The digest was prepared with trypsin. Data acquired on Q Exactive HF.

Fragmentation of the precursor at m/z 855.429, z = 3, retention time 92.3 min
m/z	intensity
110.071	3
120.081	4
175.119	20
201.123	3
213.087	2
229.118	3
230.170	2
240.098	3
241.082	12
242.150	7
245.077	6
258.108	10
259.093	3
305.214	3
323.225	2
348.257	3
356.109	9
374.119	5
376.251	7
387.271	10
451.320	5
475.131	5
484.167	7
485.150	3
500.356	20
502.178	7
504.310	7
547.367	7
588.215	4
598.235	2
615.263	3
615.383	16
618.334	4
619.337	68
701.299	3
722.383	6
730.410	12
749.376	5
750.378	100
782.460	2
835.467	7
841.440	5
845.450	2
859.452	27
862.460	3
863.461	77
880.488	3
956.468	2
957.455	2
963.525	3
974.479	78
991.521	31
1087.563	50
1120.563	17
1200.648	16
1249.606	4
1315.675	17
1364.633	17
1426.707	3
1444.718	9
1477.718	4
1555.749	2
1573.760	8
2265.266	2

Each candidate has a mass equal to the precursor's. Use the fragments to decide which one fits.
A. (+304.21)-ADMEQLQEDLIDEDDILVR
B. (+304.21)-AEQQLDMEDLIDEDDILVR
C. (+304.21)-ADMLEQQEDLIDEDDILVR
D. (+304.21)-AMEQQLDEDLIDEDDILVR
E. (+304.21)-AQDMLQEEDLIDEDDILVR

Option: E; peptide: (+304.21)-AQDMLQEEDLIDEDDILVR. Looking at matched b and y ions, we get 16 for A, 16 for B, 16 for C, 16 for D and 22 for E.

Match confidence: almost certain, 99%
Interpreted peaks:
- 175.119: y1
- 201.123: internal DL-CO
- 229.118: internal DL
- 240.098: internal QE-H2O
- 241.082: internal EE-H2O
- 242.150: internal LQ
- 245.077: internal ED
- 258.108: internal QE
- 259.093: internal EE
- 305.214: cleaved tag
- 348.257: a1
- 356.109: internal EED-H2O
- 374.119: internal EED
- 376.251: b1
- 387.271: y3
- 475.131: internal DEDD
- 500.356: y4
- 502.178: internal QEED
- 504.310: b2
- 615.383: y5
- 619.337: b3
- 722.383: a4
- 730.410: y6
- 750.378: b4
- 835.467: a5
- 841.440: y7-H2O
- 845.450: b5-H2O
- 859.452: y7
- 863.461: b5
- 956.468: y8-H2O
- 957.455: y8-NH3
- 963.525: a6
- 974.479: y8
- 991.521: b6
- 1087.563: y9
- 1120.563: b7
- 1200.648: y10
- 1249.606: b8
- 1315.675: y11
- 1364.633: b9
- 1426.707: y12-H2O
- 1444.718: y12
- 1477.718: b10
- 1555.749: y13-H2O
- 1573.760: y13